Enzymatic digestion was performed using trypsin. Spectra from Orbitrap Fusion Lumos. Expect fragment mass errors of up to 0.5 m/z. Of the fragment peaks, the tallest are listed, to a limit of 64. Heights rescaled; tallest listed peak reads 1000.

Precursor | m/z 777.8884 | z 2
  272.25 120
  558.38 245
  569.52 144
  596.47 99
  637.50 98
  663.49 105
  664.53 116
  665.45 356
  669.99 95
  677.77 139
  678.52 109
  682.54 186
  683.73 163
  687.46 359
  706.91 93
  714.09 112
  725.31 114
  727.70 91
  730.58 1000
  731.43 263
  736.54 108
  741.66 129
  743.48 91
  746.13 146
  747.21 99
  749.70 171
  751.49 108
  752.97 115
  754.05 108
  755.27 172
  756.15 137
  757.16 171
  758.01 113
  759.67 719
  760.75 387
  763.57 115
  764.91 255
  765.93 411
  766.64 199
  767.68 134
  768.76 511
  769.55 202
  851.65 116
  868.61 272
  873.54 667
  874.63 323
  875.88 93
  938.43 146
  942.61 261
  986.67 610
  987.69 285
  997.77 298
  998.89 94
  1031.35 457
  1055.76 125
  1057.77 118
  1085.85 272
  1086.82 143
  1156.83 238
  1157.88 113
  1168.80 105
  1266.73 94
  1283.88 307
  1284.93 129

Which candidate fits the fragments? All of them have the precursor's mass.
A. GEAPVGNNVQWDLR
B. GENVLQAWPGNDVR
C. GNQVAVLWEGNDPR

Which one? C, GNQVAVLWEGNDPR. Matching the b and y ions to the spectrum gives 1 for A, 1 for B and 14 for C.

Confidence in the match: almost certain
Marked peaks:
272.25	a(3) or y(2)
558.38	y(5)
569.52	b(6)
664.53	b(7)-H2O
682.54	b(7)
687.46	y(6)
749.70	y(13)^2
768.76	prec-H2O^2
851.65	b(8)-NH3
868.61	b(8)
873.54	y(7)
874.63	y(7) iso1
986.67	y(8)
987.69	y(8) iso1
997.77	b(9)
998.89	b(9) iso1
1085.85	y(9)
1086.82	y(9) iso1
1156.83	y(10)
1157.88	y(10) iso1
1168.80	b(11)
1266.73	b(12)-NH3
1283.88	b(12)
1284.93	b(12) iso1